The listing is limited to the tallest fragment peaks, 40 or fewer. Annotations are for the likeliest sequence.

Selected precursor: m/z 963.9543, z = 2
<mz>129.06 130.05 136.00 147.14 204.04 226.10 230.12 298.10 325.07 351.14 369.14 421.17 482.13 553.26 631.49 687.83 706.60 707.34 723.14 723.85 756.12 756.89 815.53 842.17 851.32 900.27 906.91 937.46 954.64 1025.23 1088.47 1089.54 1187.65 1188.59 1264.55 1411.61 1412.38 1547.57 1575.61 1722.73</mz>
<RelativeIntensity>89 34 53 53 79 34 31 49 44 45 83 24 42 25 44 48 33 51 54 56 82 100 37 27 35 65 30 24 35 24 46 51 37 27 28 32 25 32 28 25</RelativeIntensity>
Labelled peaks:
129.06,y1-H2O
369.14,y3
147.14,y1
298.10,y2
687.83,b12++
351.14,y3-H2O
631.49,b11++
482.13,y4
815.53,b15++
851.32,b7
954.64,prec-H2O++
553.26,y5
421.17,b4
ID: LLGHWEDSAHDLAIAC(triox)K (highly likely)
Modified residues: trioxidation on C16 | Chemical formula: C83H127N23O28S | Theoretical neutral mass: 1925.8942 Da | Intensity explained: 35% | Cleavages seen: 8 of 16 | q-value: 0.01 | Measured neutral mass: 1925.894 Da

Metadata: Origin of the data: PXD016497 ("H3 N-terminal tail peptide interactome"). Organism(s): Xenopus laevis. Recorded for this sample: material: egg extract; extract: biotinylated H3.3 N-terminal tail peptide pull-down, streptavidin beads. Enzyme: trypsin. How were the spectra acquired? On Orbitrap Fusion, using HCD. MS2 resolution: low (0.5 m/z tolerance).